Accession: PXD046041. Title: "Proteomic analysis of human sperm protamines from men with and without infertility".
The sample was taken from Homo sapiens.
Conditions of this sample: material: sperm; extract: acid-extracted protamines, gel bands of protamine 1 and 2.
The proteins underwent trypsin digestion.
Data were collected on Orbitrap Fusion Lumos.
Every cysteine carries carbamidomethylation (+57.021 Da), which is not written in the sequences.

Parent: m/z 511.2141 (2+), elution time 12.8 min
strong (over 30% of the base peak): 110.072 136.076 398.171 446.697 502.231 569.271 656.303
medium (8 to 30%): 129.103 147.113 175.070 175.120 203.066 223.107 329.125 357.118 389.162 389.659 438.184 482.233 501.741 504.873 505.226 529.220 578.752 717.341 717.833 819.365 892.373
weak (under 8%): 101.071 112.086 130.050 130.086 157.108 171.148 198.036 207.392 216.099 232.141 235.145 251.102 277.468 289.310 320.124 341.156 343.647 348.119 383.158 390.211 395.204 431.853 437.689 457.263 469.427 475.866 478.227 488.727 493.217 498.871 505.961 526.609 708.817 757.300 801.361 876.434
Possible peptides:
* DSYSSSYGR (near certain, 99%)
Mods: none
Chemical formula: C42H60N12O18
Calculated monoisotopic mass: 1020.4149 Da
Mass error: -1.2 ppm
Matched intensity: 35%
Bonds covered: 7 of 8
Neutral mass: 1020.414 Da
Order taken from the database: D1-S2
Labelled peaks: 136.08 (imm. Y), 656.30 (y6), 569.27 (y5), 175.12 (y1), 819.37 (y7), 482.23 (y4), 203.07 (b2), 175.07 (a2), 348.12 (b3-H2O), 395.20 (y3), 232.14 (y2), 801.36 (y7-H2O), 157.11 (y1-H2O), 112.09 (imm. R-NH3)